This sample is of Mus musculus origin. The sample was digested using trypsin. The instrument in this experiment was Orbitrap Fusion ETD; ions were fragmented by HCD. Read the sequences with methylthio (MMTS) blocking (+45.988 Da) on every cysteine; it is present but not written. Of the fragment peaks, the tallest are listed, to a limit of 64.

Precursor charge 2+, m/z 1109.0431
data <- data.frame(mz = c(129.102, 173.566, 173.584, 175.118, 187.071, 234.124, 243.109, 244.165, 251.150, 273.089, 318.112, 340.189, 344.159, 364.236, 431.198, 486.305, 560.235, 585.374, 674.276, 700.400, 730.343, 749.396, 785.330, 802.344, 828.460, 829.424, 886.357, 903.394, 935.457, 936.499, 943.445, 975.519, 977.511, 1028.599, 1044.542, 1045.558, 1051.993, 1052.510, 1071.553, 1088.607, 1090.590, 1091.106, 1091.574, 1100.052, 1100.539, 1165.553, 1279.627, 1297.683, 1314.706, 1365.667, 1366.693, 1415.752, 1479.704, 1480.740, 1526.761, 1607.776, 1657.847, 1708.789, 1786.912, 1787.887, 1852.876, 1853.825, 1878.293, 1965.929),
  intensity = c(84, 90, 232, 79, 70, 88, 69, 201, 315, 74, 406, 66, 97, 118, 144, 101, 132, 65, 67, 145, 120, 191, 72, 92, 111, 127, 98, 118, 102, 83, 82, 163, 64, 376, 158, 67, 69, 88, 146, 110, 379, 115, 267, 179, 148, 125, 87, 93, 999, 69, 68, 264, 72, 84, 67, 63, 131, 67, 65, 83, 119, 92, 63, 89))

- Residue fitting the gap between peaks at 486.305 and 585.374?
  Observed difference: 99.069. Matching residue: valine (V). Residue mass: 99.068.

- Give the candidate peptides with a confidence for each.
  DAMLENQTPELFQDVNKPK
Estimated confidence: very strong, 99%

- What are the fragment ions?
  129.102  y1-H2O
187.071  b2
243.109  internal NQ
244.165  y2
318.112  b3
340.189  internal PEL
344.159  internal NQT
431.198  b4
486.305  y4
560.235  b5
585.374  y5
674.276  b6
700.400  y6
730.343  internal PELFQD
802.344  b7
828.460  y7
829.424  y14 2+
886.357  b8-NH3
903.394  b8
975.519  y8
1088.607  y9
1100.052  prec-H2O 2+
1100.539  prec-NH3 2+
1297.683  y11-NH3
1314.706  y11
1415.752  y12
1526.761  y13-NH3
1657.847  y14
1786.912  y15